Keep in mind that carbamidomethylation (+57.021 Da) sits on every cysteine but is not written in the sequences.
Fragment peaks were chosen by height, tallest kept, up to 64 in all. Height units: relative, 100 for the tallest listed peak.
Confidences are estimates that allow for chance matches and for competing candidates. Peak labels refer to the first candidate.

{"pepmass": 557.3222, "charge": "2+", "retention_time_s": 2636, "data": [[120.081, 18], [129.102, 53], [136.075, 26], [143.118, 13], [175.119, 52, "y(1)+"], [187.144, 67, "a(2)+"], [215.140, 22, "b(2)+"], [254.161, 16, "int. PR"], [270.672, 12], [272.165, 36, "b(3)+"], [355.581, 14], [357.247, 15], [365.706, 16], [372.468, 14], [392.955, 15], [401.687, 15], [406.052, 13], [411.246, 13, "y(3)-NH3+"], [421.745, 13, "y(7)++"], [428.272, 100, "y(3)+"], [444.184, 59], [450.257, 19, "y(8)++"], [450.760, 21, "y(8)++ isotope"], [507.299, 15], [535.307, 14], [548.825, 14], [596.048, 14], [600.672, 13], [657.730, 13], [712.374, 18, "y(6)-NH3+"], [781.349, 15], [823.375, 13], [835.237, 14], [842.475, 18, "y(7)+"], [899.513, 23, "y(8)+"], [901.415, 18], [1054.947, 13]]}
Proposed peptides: {"TIGISVDPRR": "90%"}
Mods: none
Elemental formula: C47H84N16O15
Theoretical neutral mass: 1112.6302 Da
Mass error: -0.3 ppm
Matched intensity: 49%
Bonds covered: 4 of 9
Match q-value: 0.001
Source protein: Large ribosomal subunit protein eL13 (Rpl13, P47963)
Taxon: Mus musculus
Precursor neutral mass: 1112.630 Da
Order not shown by the fragments: T1-I2, I4-D7, P8-R9

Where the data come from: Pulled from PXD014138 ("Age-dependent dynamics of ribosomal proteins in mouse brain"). The sample under study is from Mus musculus. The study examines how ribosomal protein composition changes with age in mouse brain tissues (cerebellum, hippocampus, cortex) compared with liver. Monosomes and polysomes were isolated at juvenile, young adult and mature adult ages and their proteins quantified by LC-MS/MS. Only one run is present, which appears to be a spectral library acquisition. Sample details: strain: CD-1 IGS. Proteolytic enzyme: trypsin. Tandem mass spectra were obtained on Orbitrap Fusion.